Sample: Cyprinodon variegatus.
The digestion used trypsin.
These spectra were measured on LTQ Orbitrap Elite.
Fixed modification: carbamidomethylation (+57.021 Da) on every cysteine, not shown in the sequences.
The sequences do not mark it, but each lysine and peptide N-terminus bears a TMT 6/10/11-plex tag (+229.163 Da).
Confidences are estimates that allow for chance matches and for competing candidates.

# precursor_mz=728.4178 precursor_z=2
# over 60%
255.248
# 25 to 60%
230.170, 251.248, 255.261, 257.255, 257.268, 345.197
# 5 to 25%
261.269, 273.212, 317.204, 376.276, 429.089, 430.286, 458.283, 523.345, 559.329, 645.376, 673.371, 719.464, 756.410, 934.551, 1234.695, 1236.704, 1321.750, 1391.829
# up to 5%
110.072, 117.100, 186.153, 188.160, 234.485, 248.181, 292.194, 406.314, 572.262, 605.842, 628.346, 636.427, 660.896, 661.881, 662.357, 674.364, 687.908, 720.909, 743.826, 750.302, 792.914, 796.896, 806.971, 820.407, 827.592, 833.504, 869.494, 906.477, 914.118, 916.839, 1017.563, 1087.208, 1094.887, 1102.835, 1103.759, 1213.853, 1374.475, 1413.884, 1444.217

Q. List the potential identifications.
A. DLTNM(ox)LFK (99%)

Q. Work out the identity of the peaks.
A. 230.170 cleaved tag | 317.204 a1+ | 345.197 b1+ | 376.276 y1+ | 430.286 a2+ | 458.283 b2+ | 523.345 y2+ | 559.329 b3+ | 636.427 y3+ | 645.376 a4+ | 673.371 b4+ | 719.464 y4-CH4SO+ | 756.410 b5-CH4SO+ | 820.407 b5+ | 833.504 y5-CH4SO+ | 869.494 b6-CH4SO+ | 934.551 y6-CH4SO+

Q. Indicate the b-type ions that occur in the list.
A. b1, b2, b3, b4 and b5.

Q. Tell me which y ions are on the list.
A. y1, y2 and y3.